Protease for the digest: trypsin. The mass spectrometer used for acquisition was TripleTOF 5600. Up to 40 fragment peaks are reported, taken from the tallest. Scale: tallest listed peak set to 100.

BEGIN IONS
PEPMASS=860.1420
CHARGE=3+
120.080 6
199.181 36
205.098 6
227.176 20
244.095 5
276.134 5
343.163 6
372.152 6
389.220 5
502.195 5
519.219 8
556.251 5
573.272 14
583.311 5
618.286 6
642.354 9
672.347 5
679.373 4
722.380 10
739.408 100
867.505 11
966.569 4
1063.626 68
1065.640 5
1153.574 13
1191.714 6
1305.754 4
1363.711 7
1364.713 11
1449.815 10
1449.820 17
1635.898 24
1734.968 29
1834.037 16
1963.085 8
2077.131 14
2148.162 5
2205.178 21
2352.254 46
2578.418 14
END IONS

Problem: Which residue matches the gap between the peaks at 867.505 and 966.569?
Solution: Gap of 99.064 observed, consistent with residue mass 99.068 for valine (V).

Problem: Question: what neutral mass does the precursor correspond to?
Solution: 2577.404 Da, from (m/z − 1.00728) × 3.

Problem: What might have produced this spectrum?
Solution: LIFGANEVVWGSNKPVKPPLQER
P(correct): 0.99

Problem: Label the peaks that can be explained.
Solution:
739.408  y6+
1063.626  y9+
2352.254  y21+
199.181  a2+
1734.968  y15+
1635.898  y14+
2205.178  y20+
227.176  b2+
1449.820  y13+
1834.037  y16+
2077.131  y18+
2578.418  parent+
867.505  y7+
722.380  y6-NH3+
642.354  y5+
1963.085  y17+
205.098  int FG
372.152  int GANE
343.163  int NEV
120.080  F immonium
1191.714  y10+
2148.162  y19+
244.095  int NE
389.220  int IFGA
276.134  int FGA
1305.754  y11+
966.569  y8+

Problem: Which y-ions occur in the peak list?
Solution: y5, y6, y7, y8, y9, y10, y11, y13, y14, y15, y16, y17, y18, y19, y20 and y21.

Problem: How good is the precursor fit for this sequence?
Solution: Error -1.0 ppm vs. calculated m/z 860.1429.

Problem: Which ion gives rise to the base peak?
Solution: The ion y6+ accounts for m/z 739.408: the last 6 residues (PPLQER), charge 1+.